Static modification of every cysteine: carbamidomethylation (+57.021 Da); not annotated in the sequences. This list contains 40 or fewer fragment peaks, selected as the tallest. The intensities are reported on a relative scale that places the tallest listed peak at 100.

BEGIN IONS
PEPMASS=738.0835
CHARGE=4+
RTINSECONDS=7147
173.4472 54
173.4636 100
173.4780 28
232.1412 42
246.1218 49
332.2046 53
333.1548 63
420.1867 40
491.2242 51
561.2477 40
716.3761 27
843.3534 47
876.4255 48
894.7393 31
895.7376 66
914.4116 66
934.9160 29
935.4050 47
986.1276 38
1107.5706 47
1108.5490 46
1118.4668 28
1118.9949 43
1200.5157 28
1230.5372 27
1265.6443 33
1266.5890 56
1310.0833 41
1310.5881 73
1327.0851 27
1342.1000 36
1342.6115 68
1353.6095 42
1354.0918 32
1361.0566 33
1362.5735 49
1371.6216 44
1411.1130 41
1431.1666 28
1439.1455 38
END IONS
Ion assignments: 246.1218 [z2 +DK]; 333.1548 [z3 +S]; 420.1867 [z4 +S]; 491.2242 [z5 +A]; 1200.5157 [z11]; 843.3534 [z15++]; 1310.0833 [z23++]; 332.2046 [c3 +RGT]; 716.3761 [c7]; 1265.6443 [c11]; 1230.5372 [c21++]; 1310.5881 [z23++ 13C]
Peptide candidates: {"RGTDPATLYCINFSHDSSFLCASSDK": "fairly confident"}
Mods: only the fixed ones; Calculated mass: 2948.3069 Da; Matched intensity: 30%; Bonds covered: 8 of 25; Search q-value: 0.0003; Neutral mass: 2948.305 Da

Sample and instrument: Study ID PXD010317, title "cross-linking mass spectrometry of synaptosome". Species: Mus musculus. Synaptosomes/microsomes isolated by sucrose-gradient centrifugation, cross-linked with 1 mM DSSO, reduced, alkylated, Lys-C/trypsin digested, SCX fractionated; C18 reversed-phase LC on Orbitrap with CID-MS2-MS3-ETD-MS2 acquisition. Sample conditions: run type: fraction series; strain: C57BL/6; material: cerebellum; extract: synaptosome fraction; treatment: DSSO cross-linking; fraction: SCX fraction 18. For digestion, trypsin was used. The instrument was LTQ Orbitrap Elite, and the fragmentation method was ETD.